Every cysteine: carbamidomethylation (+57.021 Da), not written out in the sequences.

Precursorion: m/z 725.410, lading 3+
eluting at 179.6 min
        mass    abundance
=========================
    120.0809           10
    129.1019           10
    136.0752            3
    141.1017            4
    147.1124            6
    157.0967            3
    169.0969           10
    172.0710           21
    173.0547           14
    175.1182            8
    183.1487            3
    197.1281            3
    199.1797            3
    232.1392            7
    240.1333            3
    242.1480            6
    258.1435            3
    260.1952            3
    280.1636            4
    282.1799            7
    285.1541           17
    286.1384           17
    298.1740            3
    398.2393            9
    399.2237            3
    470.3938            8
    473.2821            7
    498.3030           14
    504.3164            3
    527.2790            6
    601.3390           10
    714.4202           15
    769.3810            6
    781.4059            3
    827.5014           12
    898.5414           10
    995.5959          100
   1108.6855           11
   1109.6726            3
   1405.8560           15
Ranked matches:
1. (carb)-QIIQ(deam)QNPSLLPALLQQIGR - 45%
2. (carb)-Q(deam)IIQQNPSLLPALLQQIGR - 40%
3. (carb)-QIIQQN(deam)PSLLPALLQQIGR - 10%
Positional isomers that this scan does not fully resolve.
Organism: Homo sapiens | Precursor neutral mass: 2173.208 Da
Peak assignments, assuming the first:
y9+ 995.5959
b1+ 172.0710
b2+ 285.1541
y6+ 714.4202
y13+ 1405.8560
y9++ 498.3030
y7+ 827.5014
y10+ 1108.6855
y8+ 898.5414
y5+ 601.3390
int(PA) 169.0969
b3+ 398.2393
y1+ 175.1182
y4+ 473.2821
int(LPA) 282.1799
y2+ 232.1392
b4+ 527.2790
b6+ 769.3810
int(LQ) 242.1480
int(PA-CO) 141.1017
int(PSL-H2O) 280.1636
int(PSL) 298.1740

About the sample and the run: The sample was obtained from Homo sapiens. Experimental condition: run type: fraction series; strain: HEK293; material: cells; dose: 1 mg peptide; fraction: 04. Digest: trypsin. Fragmentation method: HCD.